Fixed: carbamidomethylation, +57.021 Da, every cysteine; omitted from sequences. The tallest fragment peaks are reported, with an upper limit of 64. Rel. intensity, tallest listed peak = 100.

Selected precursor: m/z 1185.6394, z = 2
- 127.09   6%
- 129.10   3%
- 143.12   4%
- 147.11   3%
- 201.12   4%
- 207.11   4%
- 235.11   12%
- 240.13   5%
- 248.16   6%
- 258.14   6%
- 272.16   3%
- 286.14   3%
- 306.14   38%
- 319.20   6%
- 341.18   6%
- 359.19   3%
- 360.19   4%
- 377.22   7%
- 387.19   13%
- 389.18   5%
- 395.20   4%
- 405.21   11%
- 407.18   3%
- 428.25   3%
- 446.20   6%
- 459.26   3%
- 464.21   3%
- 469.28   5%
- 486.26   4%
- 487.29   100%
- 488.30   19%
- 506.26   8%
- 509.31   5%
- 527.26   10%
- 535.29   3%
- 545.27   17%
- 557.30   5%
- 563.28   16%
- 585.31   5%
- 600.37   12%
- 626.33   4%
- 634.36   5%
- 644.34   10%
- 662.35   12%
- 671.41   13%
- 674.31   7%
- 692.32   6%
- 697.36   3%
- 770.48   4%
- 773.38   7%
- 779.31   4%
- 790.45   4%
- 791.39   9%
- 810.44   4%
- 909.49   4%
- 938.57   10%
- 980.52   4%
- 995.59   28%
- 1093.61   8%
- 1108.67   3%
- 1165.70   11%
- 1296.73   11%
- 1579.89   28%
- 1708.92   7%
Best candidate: SFAVTGVEPSVMGIGPAVAIPAATK [0.99]
Mass error: -0.9 ppm | Explained intensity: 78% | Bonds covered: 19 of 24 | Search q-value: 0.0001 | Neutral mass: 2369.264 Da
Fragment assignments: 129.10 [y1-18], 147.11 [y1], 201.12 [internal VT], 207.11 [a2], 235.11 [b2], 240.13 [internal PAA], 248.16 [y2], 258.14 [internal VTG], 272.16 [internal AVT], 286.14 [internal GVE], 306.14 [b3], 319.20 [y3], 341.18 [internal PAAT], 377.22 [a4], 387.19 [internal TGVE], 405.21 [b4], 469.28 [y5-18], 487.29 [y5], 506.26 [b5], 535.29 [a6], 545.27 [b6-18], 563.28 [b6], 585.31 [internal PSVMGI], 600.37 [y6], 634.36 [a7], 644.34 [b7-18], 662.35 [b7], 671.41 [y7], 770.48 [y8], 773.38 [b8-18], 790.45 [y17^2], 791.39 [b8], 938.57 [y10], 995.59 [y11], 1108.67 [y12], 1165.70 [y13], 1296.73 [y14], 1579.89 [y17], 1708.92 [y18]

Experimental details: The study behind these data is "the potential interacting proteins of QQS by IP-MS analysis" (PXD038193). Taxon: Arabidopsis thaliana. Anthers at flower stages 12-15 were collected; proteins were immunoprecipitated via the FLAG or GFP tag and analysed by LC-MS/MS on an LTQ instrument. Conditions of this sample: material: anthers; time: flower stage 12-15; genotype: QQS overexpression (35S:QQS-Flag); extract: anti-FLAG immunoprecipitation. The enzyme used for digestion was trypsin. Acquisition: HCD on LTQ.